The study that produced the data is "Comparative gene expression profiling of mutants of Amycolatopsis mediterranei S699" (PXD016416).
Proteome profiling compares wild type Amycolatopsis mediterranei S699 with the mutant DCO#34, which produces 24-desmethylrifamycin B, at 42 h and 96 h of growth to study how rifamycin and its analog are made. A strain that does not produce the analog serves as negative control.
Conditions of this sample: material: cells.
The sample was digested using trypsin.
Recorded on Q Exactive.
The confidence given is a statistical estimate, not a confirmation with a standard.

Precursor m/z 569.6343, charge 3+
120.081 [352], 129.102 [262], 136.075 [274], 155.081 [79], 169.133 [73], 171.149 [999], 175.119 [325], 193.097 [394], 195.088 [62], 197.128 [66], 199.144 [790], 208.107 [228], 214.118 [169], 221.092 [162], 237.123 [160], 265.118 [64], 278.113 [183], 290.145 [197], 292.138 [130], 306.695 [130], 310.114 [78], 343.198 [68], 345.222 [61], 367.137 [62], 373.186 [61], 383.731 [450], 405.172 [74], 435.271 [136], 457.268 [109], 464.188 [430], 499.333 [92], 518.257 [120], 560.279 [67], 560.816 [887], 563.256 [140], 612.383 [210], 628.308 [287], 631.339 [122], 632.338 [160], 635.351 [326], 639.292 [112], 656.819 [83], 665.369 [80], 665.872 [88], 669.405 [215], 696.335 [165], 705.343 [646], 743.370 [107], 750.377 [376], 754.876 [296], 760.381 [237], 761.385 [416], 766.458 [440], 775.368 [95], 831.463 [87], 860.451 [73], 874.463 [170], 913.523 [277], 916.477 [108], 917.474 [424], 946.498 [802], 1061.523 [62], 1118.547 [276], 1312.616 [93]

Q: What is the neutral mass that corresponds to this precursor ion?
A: 1705.881 Da = 3 × (m/z − 1.00728).

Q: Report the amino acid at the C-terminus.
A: R, that is, arginine.

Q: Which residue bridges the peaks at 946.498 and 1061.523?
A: The difference is 115.025, which corresponds to aspartate (D), residue mass 115.027.

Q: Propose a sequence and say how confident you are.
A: VVVPGHGDPVDAEFLR (confidence 99%)

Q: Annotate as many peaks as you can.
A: immonium F 120.08, internal PG 155.08, internal VP-CO 169.13, a_2 171.15, y_1 175.12, internal GH 195.09, internal VP 197.13, b_2 199.14, internal PGH 292.14, internal HGD 310.11, internal GHGD 367.14, y_3 435.27, internal PGHGD 464.19, y_11++ 628.31, y_5 635.35, y_12++ 656.82, y_13-H2O++ 696.34, y_13++ 705.34, y_6 750.38, y_14++ 754.88, y_8 946.50, y_9 1061.52, y_10 1118.55, y_12 1312.62
Probably mixed in: QPFPGPGLGIR, 2+, precursor 569.82. Ions: y_3 345.22, b_3 373.19, y_6 612.38, y_7 669.41, y_8 766.46, y_9 913.52